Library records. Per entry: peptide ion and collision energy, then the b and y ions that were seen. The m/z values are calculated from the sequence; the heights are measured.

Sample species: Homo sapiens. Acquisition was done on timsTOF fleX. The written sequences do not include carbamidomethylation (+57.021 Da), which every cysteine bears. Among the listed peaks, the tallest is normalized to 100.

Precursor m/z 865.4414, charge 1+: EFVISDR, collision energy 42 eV
-----
277.12 [77.78%] [b2]
376.19 [100.00%] [b3]
377.18 [65.43%] [y3]
589.33 [64.21%] [y5]
736.40 [32.10%] [y6]
-----

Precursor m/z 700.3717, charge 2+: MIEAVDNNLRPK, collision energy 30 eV
-----
445.21 [64.40%] [b4]
544.28 [57.52%] [b5]
627.39 [54.79%] [y5]
659.31 [100.00%] [b6]
741.44 [57.52%] [y6]
856.46 [91.80%] [y7]
887.39 [57.52%] [b8]
955.53 [46.58%] [y8]
1000.48 [45.21%] [b9]
1026.57 [75.34%] [y9]
1155.61 [61.62%] [y10]
1156.58 [65.77%] [b10]
-----

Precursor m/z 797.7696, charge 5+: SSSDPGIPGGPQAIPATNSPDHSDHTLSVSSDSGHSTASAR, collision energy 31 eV
-----
377.13 [33.33%] [b4]
437.21 [25.83%] [y9^2]
531.20 [62.45%] [b6]
644.29 [100.00%] [b7]
741.34 [33.33%] [b8]
798.36 [57.28%] [b9]
850.40 [41.77%] [y17^2]
952.44 [20.19%] [b11]
1151.53 [20.19%] [b13]
1162.51 [20.19%] [y12]
1264.62 [24.41%] [b14]
1361.11 [27.22%] [y27^2]
-----

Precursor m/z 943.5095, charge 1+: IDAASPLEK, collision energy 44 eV
-----
371.19 [67.53%] [b4]
389.24 [36.84%] [y3]
486.29 [83.35%] [y4]
573.32 [33.33%] [y5]
668.36 [46.48%] [b7]
715.40 [100.00%] [y7]
797.40 [57.91%] [b8]
-----